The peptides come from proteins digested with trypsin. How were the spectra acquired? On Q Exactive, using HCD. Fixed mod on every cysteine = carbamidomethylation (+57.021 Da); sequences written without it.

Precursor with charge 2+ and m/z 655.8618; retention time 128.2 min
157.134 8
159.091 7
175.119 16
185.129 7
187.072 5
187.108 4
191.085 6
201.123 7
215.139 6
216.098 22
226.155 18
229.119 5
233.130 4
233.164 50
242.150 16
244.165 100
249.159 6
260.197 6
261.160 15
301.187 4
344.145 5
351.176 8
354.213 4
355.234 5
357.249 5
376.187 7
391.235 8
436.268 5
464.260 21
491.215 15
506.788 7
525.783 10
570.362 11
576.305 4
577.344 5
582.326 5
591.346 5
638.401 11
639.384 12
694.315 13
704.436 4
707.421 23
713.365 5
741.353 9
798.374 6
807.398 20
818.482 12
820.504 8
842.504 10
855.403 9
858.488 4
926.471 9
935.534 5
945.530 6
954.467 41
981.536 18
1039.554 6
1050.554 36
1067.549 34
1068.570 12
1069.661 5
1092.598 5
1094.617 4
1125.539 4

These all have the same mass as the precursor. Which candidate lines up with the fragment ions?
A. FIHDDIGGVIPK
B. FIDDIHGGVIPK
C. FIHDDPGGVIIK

B: FIDDIHGGVIPK.

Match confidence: near certain
Marked peaks: 244.165 y2; 357.249 y3; 570.362 y6; 707.421 y7; 354.213 y7^2; 820.504 y8; 935.534 y9; 1050.554 y10; 525.783 y10^2; 582.326 y11^2; 261.160 b2; 376.187 b3; 491.215 b4; 741.353 b6; 798.374 b7; 855.403 b8; 954.467 b9; 1067.549 b10; 226.155 y2-H2O; 233.164 a2; 713.365 a6; 926.471 a9; 1039.554 a10; 201.123 int. ID-CO; 229.119 int. ID; 344.145 int. IDD; 351.176 int. HGGV